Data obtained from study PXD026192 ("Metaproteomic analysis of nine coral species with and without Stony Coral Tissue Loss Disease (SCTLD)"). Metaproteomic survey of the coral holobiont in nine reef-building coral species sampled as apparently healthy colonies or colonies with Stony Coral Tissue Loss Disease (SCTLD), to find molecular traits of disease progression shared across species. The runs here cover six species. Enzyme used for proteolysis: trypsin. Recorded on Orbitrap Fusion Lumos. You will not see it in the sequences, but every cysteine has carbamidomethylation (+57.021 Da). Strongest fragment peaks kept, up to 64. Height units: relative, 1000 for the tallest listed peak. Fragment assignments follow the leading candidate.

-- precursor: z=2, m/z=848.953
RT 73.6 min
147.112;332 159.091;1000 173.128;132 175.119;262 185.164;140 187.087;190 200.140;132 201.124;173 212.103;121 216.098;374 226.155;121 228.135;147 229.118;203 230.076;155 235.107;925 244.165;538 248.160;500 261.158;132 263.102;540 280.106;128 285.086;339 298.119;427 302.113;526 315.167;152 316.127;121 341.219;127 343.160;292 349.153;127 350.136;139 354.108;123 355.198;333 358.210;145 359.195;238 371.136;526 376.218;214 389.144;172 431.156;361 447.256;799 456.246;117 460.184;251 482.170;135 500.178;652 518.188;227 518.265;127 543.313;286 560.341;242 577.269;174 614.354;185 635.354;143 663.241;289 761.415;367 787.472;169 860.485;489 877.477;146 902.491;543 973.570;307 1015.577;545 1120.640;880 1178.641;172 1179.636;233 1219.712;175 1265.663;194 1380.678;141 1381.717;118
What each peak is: {"147.112": "y1+", "226.155": "y2-H2O+", "235.107": "a2+", "244.165": "y2+", "263.102": "b2+", "315.167": "internal-SQV", "350.136": "b3+", "355.198": "y3-H2O+", "460.184": "b4-H2O+", "543.313": "y5+", "577.269": "b5+", "614.354": "y6+", "761.415": "y7+", "860.485": "y8+", "973.570": "y9+", "1120.640": "y10+", "1219.712": "y11+"}
Ranked matches:
1) DFSQVFIVFAGLEPK, 99%
Mods: none
Elemental formula: C82H121N17O22
Calculated monoisotopic mass: 1695.8872 Da
Cleavages seen: 11 of 14
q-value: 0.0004
Order not shown by the fragments: D1-F2, G11-E13